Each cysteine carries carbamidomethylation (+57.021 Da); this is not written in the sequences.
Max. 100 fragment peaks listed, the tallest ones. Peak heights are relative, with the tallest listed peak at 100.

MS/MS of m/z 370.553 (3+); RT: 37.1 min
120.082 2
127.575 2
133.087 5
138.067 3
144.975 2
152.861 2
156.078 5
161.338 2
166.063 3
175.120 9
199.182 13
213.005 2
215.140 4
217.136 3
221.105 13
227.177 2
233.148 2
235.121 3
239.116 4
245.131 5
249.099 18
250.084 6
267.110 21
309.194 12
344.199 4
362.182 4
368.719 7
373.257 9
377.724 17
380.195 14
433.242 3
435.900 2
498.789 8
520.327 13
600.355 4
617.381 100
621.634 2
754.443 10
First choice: LLEHPFVVR (99%)
PTMs: none | Monoisotopic mass: 1108.6393 Da | Bonds covered: 7 of 8 | Source protein: mitogen-activated protein kinase kinase (LOC113494585, A0A7E5VKE0) | Residues: 354-362 | Taxon: Trichoplusia ni | Neutral mass: 1108.637 Da
What each peak is: imm(F) = 120.082; y1 = 175.120; a2 = 199.182; internal PF-CO = 217.136; b2 = 227.177; internal HP = 235.121; internal EH-CO = 239.116; internal PF = 245.131; internal EH-H2O = 249.099; internal EH = 267.110; y5++ = 309.194; internal PFV = 344.199; internal LEH-H2O = 362.182; y3 = 373.257; y6++ = 377.724; internal LEH = 380.195; y7-H2O++ = 433.242; y8++ = 498.789; y4 = 520.327; y5-NH3 = 600.355; y5 = 617.381; y6 = 754.443

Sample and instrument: Organism of origin: Trichoplusia ni. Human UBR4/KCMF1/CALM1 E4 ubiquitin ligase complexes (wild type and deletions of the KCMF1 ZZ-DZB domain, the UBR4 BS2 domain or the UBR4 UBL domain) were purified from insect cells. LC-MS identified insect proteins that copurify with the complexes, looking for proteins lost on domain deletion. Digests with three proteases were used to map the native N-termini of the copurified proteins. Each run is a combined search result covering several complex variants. Experimental condition: strain: High Five cells; material: purified recombinant human UBR4/KCMF1/CALM1 complex with copurified insect proteins; extract: HisTrap affinity and size-exclusion purification. Protease for the digest: trypsin. Fragmentation: HCD; instrument: Orbitrap Exploris 480.